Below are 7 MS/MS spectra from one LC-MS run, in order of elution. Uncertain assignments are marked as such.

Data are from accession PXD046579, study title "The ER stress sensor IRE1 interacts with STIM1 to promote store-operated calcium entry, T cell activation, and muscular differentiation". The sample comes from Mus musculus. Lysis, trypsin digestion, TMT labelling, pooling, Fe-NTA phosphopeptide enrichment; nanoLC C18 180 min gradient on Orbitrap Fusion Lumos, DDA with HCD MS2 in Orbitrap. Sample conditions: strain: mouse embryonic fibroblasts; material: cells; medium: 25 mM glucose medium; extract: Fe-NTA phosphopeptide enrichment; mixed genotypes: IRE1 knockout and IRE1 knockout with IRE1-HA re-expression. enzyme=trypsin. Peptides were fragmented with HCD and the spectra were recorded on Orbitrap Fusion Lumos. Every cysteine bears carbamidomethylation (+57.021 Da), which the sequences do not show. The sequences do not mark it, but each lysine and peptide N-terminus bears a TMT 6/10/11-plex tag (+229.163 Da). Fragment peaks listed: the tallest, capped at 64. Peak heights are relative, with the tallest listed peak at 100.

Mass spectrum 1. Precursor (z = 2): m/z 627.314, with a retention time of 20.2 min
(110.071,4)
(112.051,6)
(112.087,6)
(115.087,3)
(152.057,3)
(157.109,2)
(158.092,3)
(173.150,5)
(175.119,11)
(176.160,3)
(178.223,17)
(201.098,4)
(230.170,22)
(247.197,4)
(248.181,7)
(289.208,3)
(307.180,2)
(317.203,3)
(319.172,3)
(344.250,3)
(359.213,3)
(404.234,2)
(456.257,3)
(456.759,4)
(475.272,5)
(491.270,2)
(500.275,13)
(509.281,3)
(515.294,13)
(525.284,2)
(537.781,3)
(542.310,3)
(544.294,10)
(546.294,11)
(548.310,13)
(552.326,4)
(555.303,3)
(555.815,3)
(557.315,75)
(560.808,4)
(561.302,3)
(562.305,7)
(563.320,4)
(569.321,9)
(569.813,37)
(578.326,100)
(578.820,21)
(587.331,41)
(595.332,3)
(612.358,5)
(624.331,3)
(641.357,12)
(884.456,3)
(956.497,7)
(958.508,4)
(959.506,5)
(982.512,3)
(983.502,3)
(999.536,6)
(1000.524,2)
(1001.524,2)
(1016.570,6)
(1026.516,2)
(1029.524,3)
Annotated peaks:
578.326	prec-H3PO4²⁺
230.170	tag ion
175.119	y1
544.294	b4-H3PO4
112.087	immonium R-NH3
612.358	y5
475.272	b3
289.208	a1
317.203	b1
595.332	y5-NH3
158.092	y1-NH3
404.234	b2
157.109	y1-H2O
491.270	b8-H3PO4²⁺
Assignment: SSAS(+79.97)PPRSR, probability 50%; alternatively SSASPPRS(+79.97)R, probability 40%; alternatively SASS(+79.97)PSPRR, probability 5%
Source protein: Negative elongation factor E (Nelfe, P19426); Taxon: Mus musculus

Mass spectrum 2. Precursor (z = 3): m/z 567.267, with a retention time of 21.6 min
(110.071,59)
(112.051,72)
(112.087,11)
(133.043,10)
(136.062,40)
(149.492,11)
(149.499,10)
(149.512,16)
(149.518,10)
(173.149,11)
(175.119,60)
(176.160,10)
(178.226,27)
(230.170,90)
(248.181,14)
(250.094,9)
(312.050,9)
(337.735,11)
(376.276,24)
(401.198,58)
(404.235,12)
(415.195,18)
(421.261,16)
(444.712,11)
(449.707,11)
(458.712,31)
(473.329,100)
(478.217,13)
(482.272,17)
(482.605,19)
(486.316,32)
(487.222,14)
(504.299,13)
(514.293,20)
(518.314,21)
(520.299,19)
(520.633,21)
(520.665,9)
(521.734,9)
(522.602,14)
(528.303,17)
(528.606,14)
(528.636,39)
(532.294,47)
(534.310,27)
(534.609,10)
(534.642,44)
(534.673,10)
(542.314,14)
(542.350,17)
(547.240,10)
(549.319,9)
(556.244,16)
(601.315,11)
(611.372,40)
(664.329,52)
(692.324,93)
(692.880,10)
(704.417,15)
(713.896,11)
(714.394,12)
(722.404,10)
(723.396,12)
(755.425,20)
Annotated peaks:
473.329	y2
692.324	b4
230.170	tag ion
110.071	immonium H
664.329	a4
532.294	b3
376.276	y1
415.195	b5²⁺
542.350	y3-H2O
704.417	y5
504.299	a3
478.217	b7-H3PO4²⁺
404.235	b2
449.707	b6-H3PO4²⁺
133.043	immonium C(cam)
534.609	prec-H3PO4³⁺
521.734	b8-H3PO4²⁺
Assignment: SSQCHS(+79.97)GSSPK, probability 85%; alternatively SSQCHSGSS(+79.97)PK, probability 10%
Formula: C60[13C]8H113N18[15N]2O26PS; Calculated monoisotopic mass: 1698.7802 Da; Source protein: NF-kappa-B-repressing factor (Nkrf, Q8BY02); Taxon: Mus musculus

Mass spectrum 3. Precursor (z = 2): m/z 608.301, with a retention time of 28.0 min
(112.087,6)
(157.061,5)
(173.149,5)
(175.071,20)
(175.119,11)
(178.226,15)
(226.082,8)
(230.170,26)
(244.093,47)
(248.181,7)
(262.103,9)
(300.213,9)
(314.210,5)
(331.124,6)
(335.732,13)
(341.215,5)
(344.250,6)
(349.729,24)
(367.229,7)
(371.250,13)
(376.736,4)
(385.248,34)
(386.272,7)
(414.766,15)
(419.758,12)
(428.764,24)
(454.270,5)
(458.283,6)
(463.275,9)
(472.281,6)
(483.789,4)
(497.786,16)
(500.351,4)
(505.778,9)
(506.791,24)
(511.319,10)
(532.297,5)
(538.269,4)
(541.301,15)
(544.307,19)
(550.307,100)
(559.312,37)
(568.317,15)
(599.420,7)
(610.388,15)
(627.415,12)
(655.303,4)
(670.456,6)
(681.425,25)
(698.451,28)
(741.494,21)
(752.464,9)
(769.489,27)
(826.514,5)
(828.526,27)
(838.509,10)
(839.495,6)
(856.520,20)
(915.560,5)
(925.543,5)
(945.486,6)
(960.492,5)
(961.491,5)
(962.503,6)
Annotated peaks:
559.312	prec-H3PO4²⁺
385.248	b6²⁺
698.451	b5
769.489	b6
828.526	a7
230.170	tag ion
681.425	b5-NH3
428.764	b7²⁺
349.729	b5²⁺
506.791	b9-H3PO4²⁺
741.494	a6
175.071	y2-H3PO4
856.520	b7
610.388	b4-NH3
419.758	b7-H2O²⁺
627.415	b4
511.319	b3-NH3
838.509	b7-H2O
463.275	b8-H2O²⁺
752.464	b6-NH3
262.103	y3-H3PO4
386.272	b1
599.420	a4
112.087	immonium R-NH3
839.495	b7-NH3
472.281	b8²⁺
670.456	a5
341.215	b5-NH3²⁺
925.543	b8-H2O
376.736	b6-NH3²⁺
500.351	a3
Assignment: RAAVAASSS(+79.97)S, probability 95%
Formula: C43[13C]4H84N14[15N]O20P; Calculated monoisotopic mass: 1214.5859 Da; Source protein: Large ribosomal subunit protein eL37 (Rpl37, Q9D823); Taxon: Mus musculus

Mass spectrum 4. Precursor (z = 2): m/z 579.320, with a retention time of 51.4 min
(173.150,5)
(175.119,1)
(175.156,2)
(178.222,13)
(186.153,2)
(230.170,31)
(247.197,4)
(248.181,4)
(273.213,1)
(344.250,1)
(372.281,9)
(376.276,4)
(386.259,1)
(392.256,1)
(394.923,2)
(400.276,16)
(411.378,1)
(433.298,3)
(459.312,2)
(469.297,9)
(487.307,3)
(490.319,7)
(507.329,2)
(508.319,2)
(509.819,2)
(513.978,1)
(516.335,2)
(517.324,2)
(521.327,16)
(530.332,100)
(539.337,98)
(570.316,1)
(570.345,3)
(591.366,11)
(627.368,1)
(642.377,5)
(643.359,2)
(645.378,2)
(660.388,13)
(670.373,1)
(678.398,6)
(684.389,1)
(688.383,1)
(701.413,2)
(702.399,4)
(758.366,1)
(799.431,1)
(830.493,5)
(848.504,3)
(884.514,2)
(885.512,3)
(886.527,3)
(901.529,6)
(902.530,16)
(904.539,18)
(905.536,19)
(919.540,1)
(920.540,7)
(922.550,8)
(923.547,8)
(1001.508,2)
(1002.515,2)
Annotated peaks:
530.332	prec-H3PO4²⁺
230.170	tag ion
400.276	b2
660.388	y5-H3PO4
591.366	y4
372.281	a2
469.297	b3-H3PO4
490.319	y3
376.276	y1
570.345	b4-H3PO4
433.298	y2
570.316	prec-H2O²⁺
684.389	b6-H3PO4
627.368	b5-H3PO4
758.366	y5
Assignment: LGS(+79.97)TGGK, probability 90%; alternatively LGST(+79.97)GGK, probability 10%
Formula: C41[13C]8H87N10[15N]2O17P; Calculated monoisotopic mass: 1156.6259 Da

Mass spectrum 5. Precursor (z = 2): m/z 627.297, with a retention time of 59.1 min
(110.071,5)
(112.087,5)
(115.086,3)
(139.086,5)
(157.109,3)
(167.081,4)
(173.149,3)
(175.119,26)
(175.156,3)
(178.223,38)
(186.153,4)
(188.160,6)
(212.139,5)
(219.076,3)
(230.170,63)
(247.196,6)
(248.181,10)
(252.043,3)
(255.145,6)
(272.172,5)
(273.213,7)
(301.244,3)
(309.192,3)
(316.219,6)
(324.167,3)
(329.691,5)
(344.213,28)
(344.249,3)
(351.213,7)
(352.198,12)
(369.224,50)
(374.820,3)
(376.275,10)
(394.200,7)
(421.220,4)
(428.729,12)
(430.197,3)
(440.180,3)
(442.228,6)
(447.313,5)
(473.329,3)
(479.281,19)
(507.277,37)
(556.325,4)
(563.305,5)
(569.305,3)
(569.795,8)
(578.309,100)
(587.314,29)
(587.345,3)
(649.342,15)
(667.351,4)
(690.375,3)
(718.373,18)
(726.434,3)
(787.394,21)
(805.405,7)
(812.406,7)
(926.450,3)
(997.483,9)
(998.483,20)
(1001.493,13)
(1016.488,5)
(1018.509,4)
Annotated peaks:
578.309	prec-H3PO4²⁺
230.170	tag ion
369.224	y3
507.277	b2
344.213	b1
175.119	y1
787.394	b5-H3PO4
479.281	a2
718.373	b4
649.342	y6-H3PO4
352.198	y3-NH3
351.213	y3-H2O
812.406	y7-H3PO4
255.145	y2-NH3
316.219	a1
112.087	immonium R-NH3
272.172	y2
690.375	a4
157.109	y1-H2O
Assignment: NYPNS(+79.97)PPR, probability 99%
Formula: C49[13C]4H82N14[15N]O18P; Calculated monoisotopic mass: 1252.5804 Da; Source protein: N-acetyltransferase ESCO2 (Esco2, Q8CIB9); Taxon: Mus musculus

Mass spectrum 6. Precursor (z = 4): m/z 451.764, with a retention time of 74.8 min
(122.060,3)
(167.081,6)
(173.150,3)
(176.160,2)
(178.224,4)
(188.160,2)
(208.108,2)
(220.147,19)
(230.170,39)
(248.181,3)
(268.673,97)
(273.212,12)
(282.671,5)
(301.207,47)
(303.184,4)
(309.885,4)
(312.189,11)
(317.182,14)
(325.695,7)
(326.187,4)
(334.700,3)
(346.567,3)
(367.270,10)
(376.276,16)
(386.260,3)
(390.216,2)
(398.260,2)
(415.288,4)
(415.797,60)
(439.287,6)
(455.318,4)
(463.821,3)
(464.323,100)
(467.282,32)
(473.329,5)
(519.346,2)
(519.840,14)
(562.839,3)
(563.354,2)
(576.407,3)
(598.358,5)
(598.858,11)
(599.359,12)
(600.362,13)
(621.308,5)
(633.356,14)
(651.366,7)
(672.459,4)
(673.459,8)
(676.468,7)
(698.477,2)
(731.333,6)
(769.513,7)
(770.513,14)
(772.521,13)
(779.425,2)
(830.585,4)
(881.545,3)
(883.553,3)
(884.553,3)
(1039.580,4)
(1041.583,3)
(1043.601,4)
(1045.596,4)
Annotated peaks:
464.323	y4²⁺
415.797	y3²⁺
301.207	b1
230.170	tag ion
467.282	b3-H3PO4
376.276	y1
519.840	y5-NH3²⁺
273.212	a1
367.270	y2²⁺
651.366	b5-H3PO4
731.333	b5-H2O
830.585	y3
309.885	y4³⁺
455.318	internal PK
563.354	y6-NH3²⁺
398.260	b2
779.425	b6-H3PO4
Assignment: APS(+79.97)PSQPPKK, probability 99%
Formula: C70[13C]12H138N16[15N]3O23P; Calculated monoisotopic mass: 1803.0264 Da; Source protein: Sister chromatid cohesion protein PDS5 homolog B (Pds5b, Q4VA53); Taxon: Mus musculus

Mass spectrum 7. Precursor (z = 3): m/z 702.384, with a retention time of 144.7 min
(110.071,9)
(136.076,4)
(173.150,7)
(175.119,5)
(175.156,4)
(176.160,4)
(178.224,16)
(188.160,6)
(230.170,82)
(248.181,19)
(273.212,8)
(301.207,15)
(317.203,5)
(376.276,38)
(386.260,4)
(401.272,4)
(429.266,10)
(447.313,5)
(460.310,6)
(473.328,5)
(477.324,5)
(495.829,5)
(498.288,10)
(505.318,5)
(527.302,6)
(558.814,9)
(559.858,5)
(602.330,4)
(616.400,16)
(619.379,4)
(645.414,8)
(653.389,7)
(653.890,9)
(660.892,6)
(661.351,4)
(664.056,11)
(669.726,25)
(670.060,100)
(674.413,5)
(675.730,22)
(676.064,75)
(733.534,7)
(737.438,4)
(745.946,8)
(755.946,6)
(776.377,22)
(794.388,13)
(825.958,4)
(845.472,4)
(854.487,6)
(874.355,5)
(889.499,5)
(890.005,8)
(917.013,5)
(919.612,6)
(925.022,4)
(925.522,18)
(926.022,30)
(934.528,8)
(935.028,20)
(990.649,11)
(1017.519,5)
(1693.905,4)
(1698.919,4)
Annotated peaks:
230.170	tag ion
376.276	y1
669.726	prec-H3PO4³⁺
776.377	b5-H3PO4
616.400	y6²⁺
301.207	b1
990.649	y4
429.266	b2
498.288	b3-H3PO4
273.212	a1
733.534	y2
919.612	y3
460.310	y3²⁺
495.829	y4²⁺
1017.519	b7-H3PO4
559.858	y5²⁺
874.355	b5
136.076	immonium Y
661.351	b4-H3PO4
401.272	a2
Assignment: AQS(+79.97)YDIQAWKK, probability 99%
Formula: C85[13C]12H153N19[15N]3O27P; Calculated monoisotopic mass: 2104.1327 Da; Source protein: PH-interacting protein (Phip, Q8VDD9); Taxon: Mus musculus